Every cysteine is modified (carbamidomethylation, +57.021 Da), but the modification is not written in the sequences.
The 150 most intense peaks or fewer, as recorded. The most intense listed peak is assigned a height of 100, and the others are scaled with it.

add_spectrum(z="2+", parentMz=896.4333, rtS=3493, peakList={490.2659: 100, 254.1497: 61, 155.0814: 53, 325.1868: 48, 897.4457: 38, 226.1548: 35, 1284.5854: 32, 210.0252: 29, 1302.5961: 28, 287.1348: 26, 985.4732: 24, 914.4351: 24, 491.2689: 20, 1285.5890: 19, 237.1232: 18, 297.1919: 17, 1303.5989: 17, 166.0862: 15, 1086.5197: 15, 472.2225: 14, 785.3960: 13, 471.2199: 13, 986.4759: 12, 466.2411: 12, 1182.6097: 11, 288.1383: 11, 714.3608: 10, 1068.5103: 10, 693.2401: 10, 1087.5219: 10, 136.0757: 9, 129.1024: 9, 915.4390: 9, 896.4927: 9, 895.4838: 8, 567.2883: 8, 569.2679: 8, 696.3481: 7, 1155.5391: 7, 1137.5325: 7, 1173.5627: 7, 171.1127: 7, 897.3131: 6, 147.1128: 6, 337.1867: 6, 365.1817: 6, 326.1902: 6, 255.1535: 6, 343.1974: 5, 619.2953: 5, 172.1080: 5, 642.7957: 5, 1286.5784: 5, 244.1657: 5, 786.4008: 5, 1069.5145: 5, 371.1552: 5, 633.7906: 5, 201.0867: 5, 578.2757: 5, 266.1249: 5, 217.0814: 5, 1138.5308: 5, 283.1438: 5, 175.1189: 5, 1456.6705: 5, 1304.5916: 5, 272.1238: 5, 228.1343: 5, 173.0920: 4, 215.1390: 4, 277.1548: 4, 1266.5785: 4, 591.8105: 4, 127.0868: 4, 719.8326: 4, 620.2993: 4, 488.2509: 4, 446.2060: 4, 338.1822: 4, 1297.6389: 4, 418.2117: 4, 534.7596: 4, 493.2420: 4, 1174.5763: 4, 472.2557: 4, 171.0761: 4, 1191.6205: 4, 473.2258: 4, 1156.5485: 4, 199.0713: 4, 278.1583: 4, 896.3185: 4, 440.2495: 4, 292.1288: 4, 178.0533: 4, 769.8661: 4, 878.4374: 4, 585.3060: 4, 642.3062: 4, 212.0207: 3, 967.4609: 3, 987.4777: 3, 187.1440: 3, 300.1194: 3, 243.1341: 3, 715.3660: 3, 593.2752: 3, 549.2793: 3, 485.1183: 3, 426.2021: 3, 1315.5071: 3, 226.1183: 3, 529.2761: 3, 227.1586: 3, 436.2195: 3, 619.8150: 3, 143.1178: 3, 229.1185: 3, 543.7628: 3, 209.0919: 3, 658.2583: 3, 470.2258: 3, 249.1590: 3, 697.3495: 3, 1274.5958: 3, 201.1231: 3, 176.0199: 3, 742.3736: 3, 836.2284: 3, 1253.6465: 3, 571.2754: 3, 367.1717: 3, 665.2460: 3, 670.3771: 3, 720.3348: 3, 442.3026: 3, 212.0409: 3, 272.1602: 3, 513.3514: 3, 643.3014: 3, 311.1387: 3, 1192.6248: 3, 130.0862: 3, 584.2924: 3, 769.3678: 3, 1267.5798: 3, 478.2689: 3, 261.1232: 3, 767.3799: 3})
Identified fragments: 166.0862: y1 +F, 237.1232: y2 +A, 490.2659: y5 +PGV, 201.1231: b2 +VT, 338.1822: b3 +H, 466.2411: b4 +Q, 567.2883: b5 +T, 714.3608: b6 +F, 785.3960: b7 +A, 914.4351: b8 +E, 985.4732: b9 +A, 493.2420: b9(2+), 1086.5197: b10 +T, 543.7628: b10(2+), 1173.5627: b11 +S, 1302.5961: b12 +E, 1456.6705: b14 +PG, 549.2793: b5-H2O, 696.3481: b6-H2O, 767.3799: b7-H2O, 967.4609: b9-H2O, 1068.5103: b10-H2O, 534.7596: b10-H2O(2+), 1155.5391: b11-H2O, 578.2757: b11-H2O(2+), 1284.5854: b12-H2O, 642.7957: b12-H2O(2+), 719.8326: b14-H2O(2+), 769.3678: b15-H2O(2+), 769.8661: b15-NH3(2+), 1274.5958: a12, 228.1343: internal-GVA, 254.1497: internal-PGV, 272.1238: internal-AEA, 325.1868: internal-PGVA, 367.1717: internal-THQ, 371.1552: internal-SEPG, 255.1535: internal-PGV isotope, 326.1902: internal-PGVA isotope, 491.2689: y5 isotope, 643.3014: b12-H2O(2+) isotope, 697.3495: b6-H2O isotope, 715.3660: b6 isotope, 720.3348: b14-H2O(2+) isotope, 786.4008: b7 isotope, 915.4390: b8 isotope, 986.4759: b9 isotope, 987.4777: b9 2nd isotope, 1069.5145: b10-H2O isotope, 1087.5219: b10 isotope, 1156.5485: b11-H2O isotope, 1174.5763: b11 isotope, 1285.5890: b12-H2O isotope, 1303.5989: b12 isotope, 1304.5916: b12 2nd isotope
Proposed peptide: VTHQTFAEATSEPGVAF, secure, 99%
Modifications: none; Molecular formula: C80H118N20O27; Calculated mass: 1790.8475 Da; Mass error: +2.5 ppm; Bonds covered: 14 of 16; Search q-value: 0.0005; Taxon: Porites lobata; Observed mass: 1790.852 Da; Stretches of unproven order: V1-T2, P13-G14

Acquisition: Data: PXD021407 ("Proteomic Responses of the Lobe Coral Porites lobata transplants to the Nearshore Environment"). The analysed material came from Porites lobata. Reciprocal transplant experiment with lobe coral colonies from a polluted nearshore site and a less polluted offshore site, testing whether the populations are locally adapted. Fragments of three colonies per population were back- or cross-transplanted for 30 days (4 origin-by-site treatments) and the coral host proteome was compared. Peptides were generated by digestion with trypsin. Fragment spectra were generated by HCD and measured on Q Exactive.